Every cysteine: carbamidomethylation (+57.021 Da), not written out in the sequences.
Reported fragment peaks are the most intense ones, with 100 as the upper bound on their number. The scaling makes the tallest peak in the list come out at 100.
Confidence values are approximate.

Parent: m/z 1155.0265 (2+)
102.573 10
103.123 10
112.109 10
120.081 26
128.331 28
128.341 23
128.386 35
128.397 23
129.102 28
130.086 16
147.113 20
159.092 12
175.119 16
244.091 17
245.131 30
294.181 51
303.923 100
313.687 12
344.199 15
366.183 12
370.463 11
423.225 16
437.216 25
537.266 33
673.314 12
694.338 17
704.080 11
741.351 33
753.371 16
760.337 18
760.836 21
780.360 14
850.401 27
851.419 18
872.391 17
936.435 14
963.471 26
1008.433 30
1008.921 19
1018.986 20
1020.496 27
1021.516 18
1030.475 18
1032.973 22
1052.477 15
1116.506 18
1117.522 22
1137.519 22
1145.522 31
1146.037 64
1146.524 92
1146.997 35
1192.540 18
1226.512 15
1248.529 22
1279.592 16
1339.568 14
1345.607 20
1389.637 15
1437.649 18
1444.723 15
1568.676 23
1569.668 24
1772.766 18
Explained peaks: 147.113 is y1, 294.181 is y2, 423.225 is y3, 537.266 is y4, 741.351 is y6, 872.391 is y7, 1030.475 is y9, 1248.529 is y11, 760.337 is y13++, 1032.973 is y18++, 245.131 is b2, 344.199 is b3, 1192.540 is b10, 1279.592 is b11, 1437.649 is b13, 1568.676 is b14, 1772.766 is b16, 1008.433 is b18++, 129.102 is y1-H2O, 130.086 is y1-NH3, 1146.037 is precursor-H2O++, 1146.524 is precursor-NH3++, 244.091 is int(NE), 120.081 is imm. F, 760.836 is y13++ isotope, 1569.668 is b14 isotope
Rank 1: LMVSMLDRDMSGTMGFNEFK
Reliability: very high
Competing matches: none in contention
Modifications: none
Chemical formula: C98H157N25O31S4
Calculated mass: 2308.0360 Da
Mass error: +1.1 ppm
Backbone bonds with an ion: 12 of 19
Protein match: Sorcin (Sri, Q6P069)
Order taken from the database: L1-M2, S4-D7, R8-D9, G12-T13, G15-F16

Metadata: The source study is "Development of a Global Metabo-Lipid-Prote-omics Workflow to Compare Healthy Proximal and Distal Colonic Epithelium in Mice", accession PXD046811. Sample: Mus musculus. Conditions of this sample: genotype: wild type; health: healthy. Digest: trypsin. The mass spectrometer used was Q Exactive HF-X, with HCD as the fragmentation method.